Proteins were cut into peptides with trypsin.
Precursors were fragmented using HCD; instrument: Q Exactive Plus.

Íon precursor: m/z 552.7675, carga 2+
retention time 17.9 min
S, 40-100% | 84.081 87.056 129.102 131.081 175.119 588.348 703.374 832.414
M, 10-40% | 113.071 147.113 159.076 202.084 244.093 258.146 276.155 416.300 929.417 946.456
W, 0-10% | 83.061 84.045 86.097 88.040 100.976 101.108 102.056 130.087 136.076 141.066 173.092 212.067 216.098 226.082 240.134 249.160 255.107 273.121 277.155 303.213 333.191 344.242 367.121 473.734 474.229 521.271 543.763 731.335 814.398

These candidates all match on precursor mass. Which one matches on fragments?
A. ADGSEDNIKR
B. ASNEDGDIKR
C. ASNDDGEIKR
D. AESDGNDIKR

Choice B, ASNEDGDIKR. Looking at matched b and y ions, we get 4 for A, 10 for B, 8 for C and 3 for D.

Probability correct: 99%
Labelled peaks: 175.12 y1 | 303.21 y2 | 416.30 y3 | 588.35 y5 | 703.37 y6 | 832.41 y7 | 946.46 y8 | 473.73 y8++ | 159.08 b2 | 273.12 b3 | 814.40 y7-H2O | 141.07 b2-H2O | 255.11 b3-H2O | 131.08 a2 | 543.76 parent-H2O++ | 202.08 internal-SN | 216.10 internal-NE-CO | 226.08 internal-NE-H2O | 244.09 internal-NE | 84.05 Imm-E-H2O | 84.08 Imm-K-NH3 | 86.10 Imm-L/I | 87.06 Imm-N | 88.04 Imm-D | 101.11 Imm-K | 102.06 Imm-E